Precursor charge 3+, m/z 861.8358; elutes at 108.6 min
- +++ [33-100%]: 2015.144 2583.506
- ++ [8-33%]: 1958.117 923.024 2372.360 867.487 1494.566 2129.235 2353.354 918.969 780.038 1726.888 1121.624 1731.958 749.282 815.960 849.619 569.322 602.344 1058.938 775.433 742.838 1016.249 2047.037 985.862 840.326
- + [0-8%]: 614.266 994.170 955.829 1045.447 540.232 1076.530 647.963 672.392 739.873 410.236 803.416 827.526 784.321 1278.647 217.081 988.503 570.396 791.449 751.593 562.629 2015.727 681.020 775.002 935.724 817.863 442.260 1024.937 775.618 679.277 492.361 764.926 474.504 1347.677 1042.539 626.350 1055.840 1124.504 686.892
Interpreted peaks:
y14++	815.960
y15	1731.958
y16++	923.024
y17	1958.117
y18	2015.144
y20++	1121.624
b5	569.322
b6	626.350
Best candidate: IVENLGILTGPQLFSLNKEELKK [fairly high]
Modified residues: none | Calculated mass: 2582.4683 Da | Precursor error: +6.7 ppm | Share of listed intensity explained: 26% | Source protein: Epidermal growth factor receptor kinase substrate 8-like protein 2 (EPS8L2, Q9H6S3)

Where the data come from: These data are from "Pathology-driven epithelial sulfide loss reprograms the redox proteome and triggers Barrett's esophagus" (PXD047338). Origin (species): Homo sapiens. The protease here was trypsin. Analysis was carried out on timsTOF Pro 2.